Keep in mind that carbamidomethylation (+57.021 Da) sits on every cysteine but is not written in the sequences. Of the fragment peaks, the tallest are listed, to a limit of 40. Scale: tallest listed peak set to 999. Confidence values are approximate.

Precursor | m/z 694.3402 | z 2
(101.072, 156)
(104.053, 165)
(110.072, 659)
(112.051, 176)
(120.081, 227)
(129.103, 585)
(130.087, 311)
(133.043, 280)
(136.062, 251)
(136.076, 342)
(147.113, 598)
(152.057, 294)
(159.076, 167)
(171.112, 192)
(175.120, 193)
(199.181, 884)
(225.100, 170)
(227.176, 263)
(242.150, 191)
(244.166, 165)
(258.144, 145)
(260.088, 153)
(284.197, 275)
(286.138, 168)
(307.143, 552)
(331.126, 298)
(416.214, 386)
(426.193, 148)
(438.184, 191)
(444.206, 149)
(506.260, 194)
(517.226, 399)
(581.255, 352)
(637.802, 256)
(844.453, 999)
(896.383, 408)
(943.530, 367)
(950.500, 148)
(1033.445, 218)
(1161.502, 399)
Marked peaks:
immonium M	104.053
immonium H	110.072
y1-H2O	129.103
y1-NH3	130.087
immonium C(cam)	133.043
y1	147.113
int. IG	171.112
a2	199.181
int. HS	225.100
b2	227.176
int. IGA	242.150
b3	284.197
y2	307.143
y3	438.184
y8++	517.226
y10++	581.255
y11++	637.802
y7	896.383
b9	950.500
y8	1033.445
y10	1161.502
Proposed sequence: IIGAHSIEEMCK, confident, 99%
Modified residues: only the fixed ones
Elemental formula: C58H98N16O19S2
Calculated mass: 1386.6636 Da
Error: +1.6 ppm
Share of listed intensity explained: 60%
Bond coverage: 8 of 11
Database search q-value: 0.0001
Probably co-isolated: ASDGIVPLQSGTNK (2+, m/z 693.87): b2 159.076, b4 331.126, b5 444.206, y5 506.260, y8 844.453

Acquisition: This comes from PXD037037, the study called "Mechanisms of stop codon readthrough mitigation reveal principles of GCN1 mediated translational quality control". The study's record names Caenorhabditis elegans and Homo sapiens. Protease for the digest: trypsin. The mass spectrometer used was Q Exactive HF, with HCD as the fragmentation method.